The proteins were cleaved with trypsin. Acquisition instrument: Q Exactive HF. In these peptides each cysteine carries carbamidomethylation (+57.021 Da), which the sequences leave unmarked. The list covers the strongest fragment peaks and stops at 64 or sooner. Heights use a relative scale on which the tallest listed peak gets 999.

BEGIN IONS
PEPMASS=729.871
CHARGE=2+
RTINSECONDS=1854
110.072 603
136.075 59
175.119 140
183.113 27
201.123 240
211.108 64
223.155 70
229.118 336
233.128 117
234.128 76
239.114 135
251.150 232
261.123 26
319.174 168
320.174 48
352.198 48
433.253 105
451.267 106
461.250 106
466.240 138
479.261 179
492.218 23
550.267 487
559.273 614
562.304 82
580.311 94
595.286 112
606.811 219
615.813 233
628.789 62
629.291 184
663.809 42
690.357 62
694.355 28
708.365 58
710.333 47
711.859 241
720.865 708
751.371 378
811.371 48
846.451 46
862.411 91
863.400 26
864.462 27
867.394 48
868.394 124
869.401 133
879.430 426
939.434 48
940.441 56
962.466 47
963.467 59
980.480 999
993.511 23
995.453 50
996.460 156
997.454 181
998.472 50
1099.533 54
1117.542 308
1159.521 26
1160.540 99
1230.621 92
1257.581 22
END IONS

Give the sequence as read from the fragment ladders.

Given a precursor m/z of 729.871 and a charge of 2+, the neutral mass equals 1457.727 Da.

The y series goes from the C-terminus, and its starting value is water plus a proton (19.018):
y1 175.119: +156.101 = R
y3 319.174: +144.055 = possibly G + S (order not shown)
y4 466.240: +147.066 = F
y5 595.286: +129.046 = E
y6 694.355: +99.069 = V
y7 751.371: +57.016 = G
y8 879.430: +128.059 = Q
y9 980.480: +101.050 = T
y10 1117.542: +137.062 = H
y11 1230.621: +113.079 = L/I
What remains between the final y ion and the whole peptide (MH+)? 228.11 = possibly D + L/I, or E + V (order not shown)

b series (read from the N-terminus; start 1.007, a proton):
b2 229.118: +228.111 = possibly D + L/I, or E + V, or M + P (order not shown)
b4 479.261: +250.143 = possibly H + L/I (order not shown)
b5 580.311: +101.050 = T
b6 708.365: +128.054 = Q
b? 864.462: +156.097 = possibly R, or G + V (order not shown)
b? 993.511: +129.049 = E

The steps fix <228.111>LHTQGVEF<144.055>R, where a mass stands for residues that they leave open. L = Leu or Ile.

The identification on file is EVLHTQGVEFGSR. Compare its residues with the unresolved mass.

Gap 228.111 -> EV (228.111)
Gap 144.055 -> GS (144.053)
Total: 1457.726 Da calculated, 1457.727 Da from the precursor.

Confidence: 99%
What each peak is:
110.072 imm(H)
175.119 y1
201.123 a2
211.108 b2-H2O
223.155 int LH-CO
229.118 b2
239.114 int HT
251.150 int LH
319.174 y3
352.198 int LHT
451.267 a4
461.250 b4-H2O
466.240 y4
479.261 b4
550.267 y10-H2O(2+)
559.273 y10(2+)
562.304 b5-H2O
580.311 b5
595.286 y5
606.811 y11-H2O(2+)
615.813 y11(2+)
690.357 b6-H2O
694.355 y6
708.365 b6
720.865 p-H2O(2+)
751.371 y7
846.451 b8-H2O
862.411 y8-NH3
864.462 b8
879.430 y8
962.466 y9-H2O
963.467 y9-NH3
980.480 y9
993.511 b9
1099.533 y10-H2O
1117.542 y10
1230.621 y11